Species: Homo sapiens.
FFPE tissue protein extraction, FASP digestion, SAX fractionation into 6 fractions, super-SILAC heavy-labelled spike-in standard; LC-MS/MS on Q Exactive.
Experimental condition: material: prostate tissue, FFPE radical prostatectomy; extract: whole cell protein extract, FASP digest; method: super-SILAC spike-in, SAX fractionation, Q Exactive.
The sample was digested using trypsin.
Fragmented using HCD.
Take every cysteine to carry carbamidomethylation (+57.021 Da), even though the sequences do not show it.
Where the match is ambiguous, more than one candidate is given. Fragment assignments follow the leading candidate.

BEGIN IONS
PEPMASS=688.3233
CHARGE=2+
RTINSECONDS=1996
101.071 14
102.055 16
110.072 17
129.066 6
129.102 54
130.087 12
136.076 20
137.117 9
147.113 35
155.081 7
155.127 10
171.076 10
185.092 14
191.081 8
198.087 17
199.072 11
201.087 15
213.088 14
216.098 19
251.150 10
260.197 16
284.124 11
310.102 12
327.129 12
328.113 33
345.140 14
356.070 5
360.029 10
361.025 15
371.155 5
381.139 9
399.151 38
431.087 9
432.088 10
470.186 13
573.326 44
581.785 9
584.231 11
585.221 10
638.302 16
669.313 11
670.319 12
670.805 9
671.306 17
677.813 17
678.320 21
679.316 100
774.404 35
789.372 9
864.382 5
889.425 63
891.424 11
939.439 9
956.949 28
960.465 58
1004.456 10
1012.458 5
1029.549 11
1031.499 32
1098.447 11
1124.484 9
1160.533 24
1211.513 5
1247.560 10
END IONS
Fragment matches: [(147.113, "y1"), (260.197, "y2"), (573.326, "y5"), (774.404, "y7"), (889.425, "y8"), (960.465, "y9"), (1031.499, "y10"), (1160.533, "y11"), (1247.560, "y12"), (216.098, "b2"), (345.140, "b3"), (129.102, "y1-H2O"), (130.087, "y1-NH3"), (198.087, "b2-H2O"), (199.072, "b2-NH3"), (327.129, "b3-H2O"), (328.113, "b3-NH3"), (399.151, "b4-NH3"), (470.186, "b5-NH3"), (584.231, "b6-H2O"), (585.221, "b6-NH3"), (1098.447, "b11-H2O"), (1211.513, "b12-H2O"), (101.071, "a1"), (679.316, "precursor-H2O^2"), (185.092, "int(PS)"), (201.087, "int(EA)"), (102.055, "Imm-E")]
Peptide: QSEAADSNPSELK - confident, 99%
Calculated mass: 1374.6263 Da; Intensity explained: 64%; Bonds covered: 9 of 12; Protein: Prorelaxin H1 (RLN1, P04808); Residues: 137-149; Organism: Homo sapiens; Measured neutral mass: 1374.632 Da; Order taken from the database: S7-N8, P9-E11